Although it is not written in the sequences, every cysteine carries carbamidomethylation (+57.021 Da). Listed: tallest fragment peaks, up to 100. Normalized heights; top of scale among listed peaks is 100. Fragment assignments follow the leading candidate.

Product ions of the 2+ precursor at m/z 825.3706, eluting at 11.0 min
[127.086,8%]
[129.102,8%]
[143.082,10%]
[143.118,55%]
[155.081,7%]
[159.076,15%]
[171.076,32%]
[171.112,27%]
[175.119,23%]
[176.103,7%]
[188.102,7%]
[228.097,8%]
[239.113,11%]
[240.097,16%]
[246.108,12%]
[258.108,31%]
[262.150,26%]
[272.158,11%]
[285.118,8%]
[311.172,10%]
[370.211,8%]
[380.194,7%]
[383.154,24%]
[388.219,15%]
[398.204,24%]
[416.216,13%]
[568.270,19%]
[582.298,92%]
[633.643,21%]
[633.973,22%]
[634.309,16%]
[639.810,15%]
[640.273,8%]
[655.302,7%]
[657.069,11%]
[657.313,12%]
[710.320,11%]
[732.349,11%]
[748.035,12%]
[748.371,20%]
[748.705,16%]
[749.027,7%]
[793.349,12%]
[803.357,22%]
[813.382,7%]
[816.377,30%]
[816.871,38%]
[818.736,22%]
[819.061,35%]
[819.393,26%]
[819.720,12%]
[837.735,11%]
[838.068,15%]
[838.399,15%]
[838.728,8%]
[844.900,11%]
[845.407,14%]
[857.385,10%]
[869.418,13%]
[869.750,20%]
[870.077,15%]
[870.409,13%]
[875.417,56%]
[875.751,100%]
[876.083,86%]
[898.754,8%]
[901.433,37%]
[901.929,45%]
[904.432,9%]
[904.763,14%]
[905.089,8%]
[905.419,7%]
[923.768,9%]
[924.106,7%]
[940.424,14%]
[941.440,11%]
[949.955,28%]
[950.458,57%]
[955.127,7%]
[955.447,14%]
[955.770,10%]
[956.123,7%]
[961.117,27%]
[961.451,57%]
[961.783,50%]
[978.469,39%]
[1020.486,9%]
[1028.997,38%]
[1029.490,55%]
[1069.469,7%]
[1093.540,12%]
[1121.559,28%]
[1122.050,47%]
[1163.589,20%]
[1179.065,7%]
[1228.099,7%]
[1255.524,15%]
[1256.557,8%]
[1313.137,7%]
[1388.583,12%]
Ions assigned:
y1 175.119
b2 239.113
y2 262.150
b6 710.320
y7 793.349
b7 857.385
y8 940.424
y9 1069.469
y11 1255.524
b12 1388.583
Sequences that fit:
1) THRGEEFPSMSESR: 90%
Monoisotopic mass: 1648.7264 Da; Backbone bonds with an ion: 7 of 13; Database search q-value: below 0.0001; Measured neutral mass: 1648.727 Da; Order not shown by the fragments: T1-H2, G4-E5, P8-E12

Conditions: For digestion, trypsin was used. Spectra from Orbitrap Exploris 480.